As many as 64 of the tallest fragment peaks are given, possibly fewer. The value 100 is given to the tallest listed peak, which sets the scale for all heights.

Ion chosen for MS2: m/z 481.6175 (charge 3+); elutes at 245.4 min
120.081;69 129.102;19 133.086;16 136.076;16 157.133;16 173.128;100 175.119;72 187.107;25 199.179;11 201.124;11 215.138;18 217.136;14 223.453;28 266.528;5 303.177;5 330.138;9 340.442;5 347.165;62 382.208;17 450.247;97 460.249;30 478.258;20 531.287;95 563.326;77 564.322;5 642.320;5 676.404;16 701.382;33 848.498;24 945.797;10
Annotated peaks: 120.08 = imm. F; 173.13 = internal VT-CO; 175.12 = y1; 201.12 = internal VT; 215.14 = a2; 303.18 = y3; 450.25 = y4; 563.33 = y5; 676.40 = y6; 848.50 = y8
Top candidate: ELGPVVTALLFAGR (high)
Chemical formula: C67H111N17O18; Monoisotopic mass: 1441.8293 Da; Precursor error: +0.9 ppm; Protein match: Intermembrane phospholipid transport system permease protein MlaE (mlaE, Q88P93); Position in protein: 103-116; Species: Pseudomonas putida; Precursor neutral mass: 1441.831 Da; Order not fixed by the main ion series: E1-V6, T7-A8, A12-G13

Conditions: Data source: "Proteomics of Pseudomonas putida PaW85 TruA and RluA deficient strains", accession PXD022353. The analysed material came from Pseudomonas putida KT2440. Sample conditions: strain: PaW85 (KT2440 isogenic); material: whole cells; genotype: wild type; medium: M9 glucose + casamino acids; time: mid-log phase. Digest: trypsin. The mass spectrometer used for acquisition was LTQ Orbitrap XL.